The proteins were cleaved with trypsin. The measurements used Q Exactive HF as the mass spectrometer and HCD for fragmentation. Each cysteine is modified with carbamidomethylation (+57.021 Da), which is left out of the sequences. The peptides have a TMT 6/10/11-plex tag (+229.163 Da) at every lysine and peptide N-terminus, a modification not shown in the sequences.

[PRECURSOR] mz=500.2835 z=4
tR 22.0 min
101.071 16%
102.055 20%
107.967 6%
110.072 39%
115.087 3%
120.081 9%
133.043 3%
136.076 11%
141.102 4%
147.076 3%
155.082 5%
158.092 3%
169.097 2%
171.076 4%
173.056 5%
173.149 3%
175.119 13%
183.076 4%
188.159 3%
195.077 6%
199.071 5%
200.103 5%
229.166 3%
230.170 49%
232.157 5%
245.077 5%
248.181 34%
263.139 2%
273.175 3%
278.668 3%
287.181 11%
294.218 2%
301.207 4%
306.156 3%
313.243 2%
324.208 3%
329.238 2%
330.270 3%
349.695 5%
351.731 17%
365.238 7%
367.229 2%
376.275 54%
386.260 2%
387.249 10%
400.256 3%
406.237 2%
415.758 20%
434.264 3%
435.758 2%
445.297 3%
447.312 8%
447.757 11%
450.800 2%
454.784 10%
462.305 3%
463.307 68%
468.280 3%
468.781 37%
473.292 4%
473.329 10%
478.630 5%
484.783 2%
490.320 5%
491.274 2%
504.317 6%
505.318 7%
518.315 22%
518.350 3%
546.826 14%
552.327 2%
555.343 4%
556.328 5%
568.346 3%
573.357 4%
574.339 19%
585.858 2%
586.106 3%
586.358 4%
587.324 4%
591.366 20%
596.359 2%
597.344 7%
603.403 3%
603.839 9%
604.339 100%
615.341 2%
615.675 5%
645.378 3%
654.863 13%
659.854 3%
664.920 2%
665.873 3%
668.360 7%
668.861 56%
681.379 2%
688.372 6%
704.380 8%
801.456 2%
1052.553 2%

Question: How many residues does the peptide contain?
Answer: The peptide is 12 residues long.

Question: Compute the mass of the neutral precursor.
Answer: Using (m/z − 1.00728) × 4, the mass is 1997.105 Da.

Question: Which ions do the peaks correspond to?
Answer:
376.275 → y1
463.307 → y2
232.157 → y2++
591.366 → y3
294.218 → b1++
351.731 → b2++
387.249 → b3++
468.781 → b4++
518.315 → b5++
546.826 → b6++
604.339 → b7++
668.861 → b8++
704.380 → b9++
445.297 → y2-H2O
573.357 → y3-H2O
574.339 → y3-NH3
287.181 → y3-H2O++
645.378 → y4-NH3
659.854 → b8-H2O++
173.056 → internal GD
200.103 → internal AQ
245.077 → internal DE
263.139 → internal YV
101.071 → Q immonium
102.055 → E immonium
136.076 → Y immonium
230.170 → whole tag

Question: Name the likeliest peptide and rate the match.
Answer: KDAYVGDEAQSK (secure, 99%)

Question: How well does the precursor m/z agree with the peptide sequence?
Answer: The calculated m/z is 500.2832, so the error is +0.5 ppm.

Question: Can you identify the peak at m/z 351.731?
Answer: At m/z 351.731: b2++, corresponding to the first 2 residues (KD), charge 2+.

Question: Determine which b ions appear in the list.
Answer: b1, b2, b3, b4, b5, b6, b7, b8 and b9.